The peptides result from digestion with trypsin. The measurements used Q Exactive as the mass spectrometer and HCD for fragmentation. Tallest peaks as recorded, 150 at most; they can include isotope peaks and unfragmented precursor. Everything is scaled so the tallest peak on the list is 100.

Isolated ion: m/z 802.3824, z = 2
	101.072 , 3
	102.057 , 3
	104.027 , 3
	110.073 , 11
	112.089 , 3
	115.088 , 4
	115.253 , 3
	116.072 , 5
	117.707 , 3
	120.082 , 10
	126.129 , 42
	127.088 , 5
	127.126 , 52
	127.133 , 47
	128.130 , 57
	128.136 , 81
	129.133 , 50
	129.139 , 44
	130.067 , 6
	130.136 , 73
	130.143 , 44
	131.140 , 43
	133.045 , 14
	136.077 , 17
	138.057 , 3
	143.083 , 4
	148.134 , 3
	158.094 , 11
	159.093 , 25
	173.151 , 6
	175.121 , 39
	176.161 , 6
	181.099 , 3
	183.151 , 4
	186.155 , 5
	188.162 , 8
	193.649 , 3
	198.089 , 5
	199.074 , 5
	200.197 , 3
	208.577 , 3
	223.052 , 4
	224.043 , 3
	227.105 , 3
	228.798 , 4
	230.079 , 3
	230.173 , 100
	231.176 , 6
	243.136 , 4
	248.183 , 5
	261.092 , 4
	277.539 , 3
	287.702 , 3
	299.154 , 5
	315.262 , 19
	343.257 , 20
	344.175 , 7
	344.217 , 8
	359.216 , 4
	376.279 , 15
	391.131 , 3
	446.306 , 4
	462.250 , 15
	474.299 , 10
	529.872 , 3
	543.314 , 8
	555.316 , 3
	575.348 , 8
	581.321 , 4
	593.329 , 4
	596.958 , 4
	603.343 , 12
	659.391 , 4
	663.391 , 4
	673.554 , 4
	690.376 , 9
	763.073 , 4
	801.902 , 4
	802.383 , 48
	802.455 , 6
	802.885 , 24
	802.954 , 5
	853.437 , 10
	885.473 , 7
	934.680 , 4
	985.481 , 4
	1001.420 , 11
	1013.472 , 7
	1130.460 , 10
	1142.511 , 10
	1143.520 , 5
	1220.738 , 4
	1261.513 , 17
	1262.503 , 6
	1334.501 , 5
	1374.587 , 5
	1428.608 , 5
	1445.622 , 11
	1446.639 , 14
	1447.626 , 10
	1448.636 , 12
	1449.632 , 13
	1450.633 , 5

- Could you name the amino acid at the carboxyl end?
  Arginine, symbol R.

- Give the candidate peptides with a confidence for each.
  (+229.16)-LMESYC(+57.02)ETWR [0.99]

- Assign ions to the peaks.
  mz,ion
102.057,imm(E)
112.089,imm(R-NH3)
126.129,tag reporter
127.126,tag reporter
127.133,tag reporter
128.130,tag reporter
128.136,tag reporter
129.133,tag reporter
129.139,tag reporter
130.136,tag reporter
130.143,tag reporter
131.140,tag reporter
133.045,imm(C(cam))
136.077,imm(Y)
158.094,y1-NH3+
159.093,imm(W)
175.121,y1+
230.173,cleaved tag
231.176,cleaved tag isotope
315.262,a1+
343.257,b1+
344.175,y2-NH3+
391.131,int(C(+57.02)ET)
446.306,a2+
462.250,y3+
474.299,b2+
575.348,a3+
603.343,b3+
690.376,b4+
802.383,parent++
802.885,parent++ isotope
853.437,b5+
985.481,a6+
1001.420,y7+
1013.472,b6+
1130.460,y8+
1142.511,b7+
1143.520,b7+ isotope
1261.513,y9+

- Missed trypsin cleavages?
  None were missed.

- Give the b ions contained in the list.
  b1, b2, b3, b4, b5, b6 and b7.